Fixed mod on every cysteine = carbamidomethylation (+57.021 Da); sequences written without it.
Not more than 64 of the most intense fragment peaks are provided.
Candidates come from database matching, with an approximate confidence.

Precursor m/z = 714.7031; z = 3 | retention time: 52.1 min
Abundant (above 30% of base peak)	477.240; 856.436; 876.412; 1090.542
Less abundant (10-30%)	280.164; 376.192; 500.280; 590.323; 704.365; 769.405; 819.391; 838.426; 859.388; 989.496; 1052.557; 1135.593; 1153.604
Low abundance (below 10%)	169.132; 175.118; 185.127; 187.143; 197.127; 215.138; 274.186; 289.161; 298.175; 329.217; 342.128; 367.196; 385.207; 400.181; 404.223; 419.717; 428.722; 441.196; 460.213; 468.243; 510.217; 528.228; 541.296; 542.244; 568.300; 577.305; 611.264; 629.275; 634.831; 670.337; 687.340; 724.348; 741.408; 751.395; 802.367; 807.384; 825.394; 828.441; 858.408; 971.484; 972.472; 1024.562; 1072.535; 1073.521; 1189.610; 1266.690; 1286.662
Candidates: {"KVTPDEVSPVTLGDNLTSNR": "99%"}
Modified residues: none
Monoisotopic mass: 2141.0964 Da
Matched intensity: 93%
Bonds covered: 16 of 19
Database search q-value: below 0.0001
Stretches of unproven order: K1-T3, P4-D5
What each peak is:
- 169.132: int(PV-CO)
- 175.118: y1
- 187.143: int(TL-CO)
- 197.127: int(PV)
- 215.138: int(TL)
- 280.164: int(VTP-H2O)
- 289.161: y2
- 298.175: int(VTP)
- 329.217: b3
- 342.128: int(PDE)
- 376.192: y3
- 385.207: b7 2+
- 400.181: int(LGDN)
- 419.717: b8-H2O 2+
- 428.722: b8 2+
- 441.196: int(PDEV)
- 460.213: y4-NH3
- 468.243: b9-H2O 2+
- 477.240: y4
- 528.228: int(PDEVS)
- 541.296: b5
- 568.300: b11-H2O 2+
- 577.305: b11 2+
- 590.323: y5
- 634.831: y12-H2O 2+
- 670.337: b6
- 687.340: y6-NH3
- 704.365: y6
- 741.408: a7
- 751.395: b7-H2O
- 769.405: b7
- 802.367: y7-NH3
- 819.391: y7
- 828.441: a8
- 838.426: b8-H2O
- 856.436: b8
- 858.408: y8-H2O
- 859.388: y8-NH3
- 876.412: y8
- 971.484: y9-H2O
- 972.472: y9-NH3
- 989.496: y9
- 1024.562: a10
- 1052.557: b10
- 1072.535: y10-H2O
- 1073.521: y10-NH3
- 1090.542: y10
- 1135.593: b11-H2O
- 1153.604: b11
- 1189.610: y11
- 1266.690: b12
- 1286.662: y12

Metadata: The protease used was trypsin. Spectra were recorded on Orbitrap Fusion Lumos using HCD fragmentation.